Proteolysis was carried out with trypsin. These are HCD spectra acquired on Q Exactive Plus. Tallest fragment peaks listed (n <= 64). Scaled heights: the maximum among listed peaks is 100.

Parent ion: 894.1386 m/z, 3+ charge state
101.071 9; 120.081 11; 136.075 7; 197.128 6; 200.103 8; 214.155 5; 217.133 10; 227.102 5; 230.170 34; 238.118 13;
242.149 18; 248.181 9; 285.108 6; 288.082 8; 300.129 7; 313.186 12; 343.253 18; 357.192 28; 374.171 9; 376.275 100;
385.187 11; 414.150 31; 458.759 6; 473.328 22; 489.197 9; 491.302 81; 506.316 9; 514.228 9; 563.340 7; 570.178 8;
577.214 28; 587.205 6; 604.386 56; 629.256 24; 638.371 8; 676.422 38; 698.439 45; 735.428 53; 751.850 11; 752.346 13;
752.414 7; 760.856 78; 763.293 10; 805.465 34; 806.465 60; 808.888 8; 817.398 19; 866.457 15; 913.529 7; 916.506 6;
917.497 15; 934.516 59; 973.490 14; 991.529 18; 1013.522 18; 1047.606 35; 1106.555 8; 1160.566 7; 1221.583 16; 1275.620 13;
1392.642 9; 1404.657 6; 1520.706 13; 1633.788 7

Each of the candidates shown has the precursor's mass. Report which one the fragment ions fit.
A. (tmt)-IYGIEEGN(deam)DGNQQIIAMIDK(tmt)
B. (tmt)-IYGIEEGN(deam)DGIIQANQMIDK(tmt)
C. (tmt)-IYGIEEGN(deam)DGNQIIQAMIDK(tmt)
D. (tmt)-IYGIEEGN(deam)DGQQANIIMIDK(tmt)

C. Totals of matched b and y ions: 16 for A, 13 for B, 18 for C and 13 for D.

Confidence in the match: 99%
What each peak is: 101.071 imm Q, 136.075 imm Y, 200.103 int. QA, 214.155 int. QI-28, 230.170 tag ion, 242.149 int. QI, 288.082 int. GN(deam)D, 300.129 int. GNQ, 313.186 int. IQA, 343.253 b1, 376.275 y1, 458.759 y6-18^2, 491.302 y2, 506.316 b2, 563.340 b3, 604.386 y3, 676.422 b4, 735.428 y4, 805.465 b5, 806.465 y5, 917.497 y6-17, 934.516 b6, 991.529 b7, 1047.606 y7, 1106.555 b8, 1160.566 y19-18^2, 1221.583 b9, 1392.642 b11, 1520.706 b12, 1633.788 b13